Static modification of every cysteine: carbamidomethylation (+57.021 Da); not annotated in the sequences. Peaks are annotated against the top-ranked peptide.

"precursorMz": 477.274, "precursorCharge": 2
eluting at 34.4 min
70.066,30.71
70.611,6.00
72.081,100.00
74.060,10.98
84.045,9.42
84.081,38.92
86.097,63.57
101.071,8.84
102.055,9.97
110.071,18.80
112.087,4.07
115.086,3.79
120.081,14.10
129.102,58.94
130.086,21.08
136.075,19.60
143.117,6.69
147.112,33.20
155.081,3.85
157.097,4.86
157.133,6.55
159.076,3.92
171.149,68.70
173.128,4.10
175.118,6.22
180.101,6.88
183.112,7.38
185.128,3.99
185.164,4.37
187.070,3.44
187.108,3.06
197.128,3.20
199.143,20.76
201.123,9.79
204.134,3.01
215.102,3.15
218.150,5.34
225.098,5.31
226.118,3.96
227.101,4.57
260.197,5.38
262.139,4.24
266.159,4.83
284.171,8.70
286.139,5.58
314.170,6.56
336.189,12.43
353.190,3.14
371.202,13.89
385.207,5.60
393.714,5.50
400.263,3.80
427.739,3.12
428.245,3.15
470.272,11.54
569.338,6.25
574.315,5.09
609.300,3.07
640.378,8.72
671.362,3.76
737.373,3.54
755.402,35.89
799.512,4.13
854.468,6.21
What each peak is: 72.081 imm V, 84.081 imm K-NH3, 110.071 imm H, 129.102 y(1)-H2O, 130.086 y(1)-NH3, 147.112 y(1), 159.076 internal DA-CO, 171.149 a(2), 187.070 internal DA, 187.108 internal VS, 199.143 b(2), 215.102 internal VD, 225.098 internal SH, 266.159 y(2)-H2O, 284.171 y(2), 286.139 internal VDA, 314.170 b(3), 353.190 y(3)-H2O, 371.202 y(3), 385.207 b(4), 427.739 y(8)^2, 428.245 y(8)^2 iso1, 470.272 y(4), 569.338 y(5), 640.378 y(6), 755.402 y(7), 854.468 y(8)
Likeliest peptide: VVDAVVSHK [99%]
Bond coverage: 8 of 8 | Residues whose order the peaks leave open: none

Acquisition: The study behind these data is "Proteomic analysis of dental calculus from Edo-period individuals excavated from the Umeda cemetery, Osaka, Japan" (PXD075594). Peptides were generated by digestion with trypsin. Acquisition: HCD on Q Exactive Plus.